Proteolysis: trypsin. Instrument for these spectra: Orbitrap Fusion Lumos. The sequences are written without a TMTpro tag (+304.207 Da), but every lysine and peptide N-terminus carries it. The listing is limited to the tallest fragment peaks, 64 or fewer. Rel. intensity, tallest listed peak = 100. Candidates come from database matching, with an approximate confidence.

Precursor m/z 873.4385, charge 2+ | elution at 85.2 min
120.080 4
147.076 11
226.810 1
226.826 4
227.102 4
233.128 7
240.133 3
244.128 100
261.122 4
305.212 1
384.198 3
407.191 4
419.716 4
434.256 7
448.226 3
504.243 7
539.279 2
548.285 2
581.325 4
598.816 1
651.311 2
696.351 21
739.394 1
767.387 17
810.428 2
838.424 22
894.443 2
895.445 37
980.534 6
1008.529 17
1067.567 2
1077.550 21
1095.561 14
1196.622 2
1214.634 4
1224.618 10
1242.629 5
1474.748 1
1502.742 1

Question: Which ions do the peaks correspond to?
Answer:
244.128 → y2
895.445 → b6
838.424 → b5
1077.550 → b8-H2O
696.351 → b3
1008.529 → b7
767.387 → b4
1095.561 → b8
147.076 → y1
1224.618 → b9-H2O
434.256 → b1
233.128 → int(PY-CO)
504.243 → y4
980.534 → a7
1242.629 → b9
407.191 → y3
1214.634 → a9
227.102 → y2-NH3
261.122 → int(PY)
120.080 → F immonium
581.325 → b2
810.428 → a5
651.311 → y5
1067.567 → a8
739.394 → a4
1474.748 → a11
305.212 → cleaved tag
1502.742 → b11

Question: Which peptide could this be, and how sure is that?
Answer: EFDAAGISFPYPQ (99%)

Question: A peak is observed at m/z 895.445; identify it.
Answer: The ion observed at m/z 895.445 is b6. It represents the first 6 residues (EFDAAG), charge 1+.

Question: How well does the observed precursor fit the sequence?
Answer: Since the calculated m/z is 873.4389, the error works out to -0.5 ppm.

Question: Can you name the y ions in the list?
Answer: y1, y2, y3, y4 and y5.

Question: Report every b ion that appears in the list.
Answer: b1, b2, b3, b4, b5, b6, b7, b8, b9 and b11.